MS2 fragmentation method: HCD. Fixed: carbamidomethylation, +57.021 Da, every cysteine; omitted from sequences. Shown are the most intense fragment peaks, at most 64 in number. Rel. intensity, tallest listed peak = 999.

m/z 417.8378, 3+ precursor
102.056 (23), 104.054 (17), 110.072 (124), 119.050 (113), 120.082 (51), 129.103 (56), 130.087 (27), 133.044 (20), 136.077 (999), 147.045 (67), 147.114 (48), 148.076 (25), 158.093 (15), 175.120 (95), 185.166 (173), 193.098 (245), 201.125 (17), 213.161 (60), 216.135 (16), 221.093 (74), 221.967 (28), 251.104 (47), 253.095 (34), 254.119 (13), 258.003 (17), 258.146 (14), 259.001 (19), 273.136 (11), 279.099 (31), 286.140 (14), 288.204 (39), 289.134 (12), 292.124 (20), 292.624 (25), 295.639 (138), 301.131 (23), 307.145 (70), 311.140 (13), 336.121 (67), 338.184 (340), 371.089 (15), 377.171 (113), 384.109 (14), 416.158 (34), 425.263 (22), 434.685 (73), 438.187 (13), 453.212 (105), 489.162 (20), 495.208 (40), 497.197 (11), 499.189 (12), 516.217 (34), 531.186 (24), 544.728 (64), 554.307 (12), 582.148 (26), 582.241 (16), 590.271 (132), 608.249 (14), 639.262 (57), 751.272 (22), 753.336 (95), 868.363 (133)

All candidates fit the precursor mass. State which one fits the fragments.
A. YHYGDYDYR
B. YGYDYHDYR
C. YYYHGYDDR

It's B: YGYDYHDYR. Count the b and y ions that match: 5 for A, 13 for B and 2 for C.

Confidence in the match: highly likely, 90%
Ion assignments:
imm(H): 110.072
imm(Y): 136.077
y1-NH3: 158.093
y1: 175.120
a2: 193.098
b2: 221.093
internal YD-CO: 251.104
internal HD: 253.095
internal YH-CO: 273.136
internal YD: 279.099
y4^2: 295.639
internal YH: 301.131
internal GYD: 336.121
y2: 338.184
y5^2: 377.171
internal DYH: 416.158
y6^2: 434.685
y3: 453.212
b4: 499.189
y7^2: 516.217
internal DYHD: 531.186
y8^2: 544.728
y4: 590.271
y5: 753.336
y6: 868.363